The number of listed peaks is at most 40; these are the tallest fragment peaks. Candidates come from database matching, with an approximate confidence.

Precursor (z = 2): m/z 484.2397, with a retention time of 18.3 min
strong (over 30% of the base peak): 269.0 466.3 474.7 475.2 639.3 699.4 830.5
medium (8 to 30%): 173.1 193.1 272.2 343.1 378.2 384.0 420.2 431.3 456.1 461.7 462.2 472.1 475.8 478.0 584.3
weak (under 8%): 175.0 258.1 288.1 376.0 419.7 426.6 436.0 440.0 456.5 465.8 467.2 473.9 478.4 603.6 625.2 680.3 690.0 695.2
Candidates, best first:
1. HMDQIAPR (secure)
PTMs: none | Molecular formula: C40H66N14O12S | Explained intensity: 43% | Bonds covered: 7 of 7 | Stretches of unproven order: none
Matched peaks:
- y1, 175.0
- b2, 269.0
- y2, 272.2
- y3, 343.1
- b3, 384.0
- y4, 456.1
- precursor-H2O(2+), 475.2
- y5, 584.3
- b5, 625.2
- y6, 699.4
- y7, 830.5

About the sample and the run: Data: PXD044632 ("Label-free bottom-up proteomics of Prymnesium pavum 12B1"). Derived from Prymnesium parvum. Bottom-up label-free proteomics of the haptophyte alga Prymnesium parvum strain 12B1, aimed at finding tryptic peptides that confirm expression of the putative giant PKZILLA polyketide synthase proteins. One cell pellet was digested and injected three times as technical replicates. Sample details: strain: 12B1; material: lyophilized cell pellet; extract: tryptic peptides (urea/SDS lysate). Protein cleavage by trypsin. Instrument: Orbitrap Fusion (fragmentation by CID). The fragment scans are low resolution (about ±0.5 m/z).